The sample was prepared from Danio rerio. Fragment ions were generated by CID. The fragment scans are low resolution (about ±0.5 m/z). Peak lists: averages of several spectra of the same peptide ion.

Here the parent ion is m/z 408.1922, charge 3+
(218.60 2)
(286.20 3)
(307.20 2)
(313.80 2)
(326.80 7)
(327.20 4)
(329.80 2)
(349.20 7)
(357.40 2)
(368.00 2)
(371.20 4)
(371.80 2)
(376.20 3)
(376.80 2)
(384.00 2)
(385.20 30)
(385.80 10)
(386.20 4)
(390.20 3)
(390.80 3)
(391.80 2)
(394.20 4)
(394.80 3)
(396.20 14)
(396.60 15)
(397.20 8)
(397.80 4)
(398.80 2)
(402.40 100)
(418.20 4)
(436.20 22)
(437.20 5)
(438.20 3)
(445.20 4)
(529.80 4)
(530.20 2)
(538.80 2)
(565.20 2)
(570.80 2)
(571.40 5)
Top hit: KLDVDSEEC(+57.02)K
Confidence: confident, 99%
Mods: carbamidomethylation on C9
Elemental formula: C49H83N13O21S
Theoretical neutral mass: 1221.5547 Da
Intensity explained: 58%
Backbone bonds with an ion: 2 of 9
Protein: Elongation factor 1-gamma (eef1g, Q6PE25)
Position in protein: 406-415
Taxon: Danio rerio
Order not fixed by the main ion series: K1-D5, S6-E7, E8-K10
Fragment assignments:
(218.60 2) ?
(286.20 3) ?
(307.20 2) ?
(313.80 2) ?
(326.80 7) y(5)^2+
(327.20 4) ?
(329.80 2) ?
(349.20 7) ?
(357.40 2) ?
(368.00 2) ?
(371.20 4) ?
(371.80 2) ?
(376.20 3) ?
(376.80 2) ?
(384.00 2) ?
(385.20 30) b(7)-H2O^2+
(385.80 10) ?
(386.20 4) ?
(390.20 3) ?
(390.80 3) ?
(391.80 2) ?
(394.20 4) ?
(394.80 3) ?
(396.20 14) ?
(396.60 15) ?
(397.20 8) ?
(397.80 4) ?
(398.80 2) ?
(402.40 100) p-H2O^3+
(418.20 4) y(3)-H2O
(436.20 22) y(3)
(437.20 5) y(3) M+1
(438.20 3) ?
(445.20 4) ?
(529.80 4) ?
(530.20 2) ?
(538.80 2) ?
(565.20 2) ?
(570.80 2) ?
(571.40 5) b(5)